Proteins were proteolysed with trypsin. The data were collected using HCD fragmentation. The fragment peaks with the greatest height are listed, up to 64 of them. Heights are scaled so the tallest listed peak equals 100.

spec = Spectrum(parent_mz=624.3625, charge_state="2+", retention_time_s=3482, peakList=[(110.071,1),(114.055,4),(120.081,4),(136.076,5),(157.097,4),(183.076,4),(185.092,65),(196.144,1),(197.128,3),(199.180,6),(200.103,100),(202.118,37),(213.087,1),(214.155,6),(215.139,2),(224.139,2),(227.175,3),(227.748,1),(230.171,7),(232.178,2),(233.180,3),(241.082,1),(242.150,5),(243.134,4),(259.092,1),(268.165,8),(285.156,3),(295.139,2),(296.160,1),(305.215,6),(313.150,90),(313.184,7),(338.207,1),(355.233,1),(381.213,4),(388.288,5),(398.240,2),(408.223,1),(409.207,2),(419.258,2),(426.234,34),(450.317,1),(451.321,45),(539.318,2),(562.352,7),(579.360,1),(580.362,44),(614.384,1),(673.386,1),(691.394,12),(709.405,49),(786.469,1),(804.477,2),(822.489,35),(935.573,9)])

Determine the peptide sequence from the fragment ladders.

Since the precursor at m/z 624.3625 has charge 2+, its neutral mass is 1246.710 Da.

In the y series, reading runs from the C-terminus and begins at water plus a proton (19.018):
y1 451.321: +432.303 = K(+304.21)
y2 580.362: +129.041 = E
y3 709.405: +129.043 = E
y4 822.489: +113.084 = L/I
y5 935.573: +113.084 = L/I
Intact peptide (MH+) less the final y ion: 312.14 = an unread stretch

b ions: N-terminus first, starting mass one proton (1.007):
b1 114.055: +113.048 = A with the terminal +42.01
b2 185.092: +71.037 = A
b3 313.150: +128.058 = Q
b4 426.234: +113.084 = L/I
b5 539.318: +113.084 = L/I
The whole peptide (MH+ - H2O) lies 690.39 above the last b ion, matching an unread stretch

The spectrum is assigned to (ac)-AAQLLEEK(tmtpro), calculated mass 1246.709 Da. Note that the steps do not separate L from I.

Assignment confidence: 99%
Peak identities:
114.06	b1
157.10	a2
185.09	b2
199.18	internal LL-CO
200.10	internal AQ
214.16	internal QL-CO
215.14	internal LE-CO
227.18	internal LL
241.08	internal EE-H2O
242.15	internal QL
243.13	internal LE
259.09	internal EE
285.16	a3
295.14	b3-H2O
305.22	cleaved tag
313.15	b3
355.23	internal QLL
398.24	a4
408.22	b4-H2O
409.21	b4-NH3
426.23	b4
451.32	y1
539.32	b5
562.35	y2-H2O
580.36	y2
691.39	y3-H2O
709.41	y3
804.48	y4-H2O
822.49	y4
935.57	y5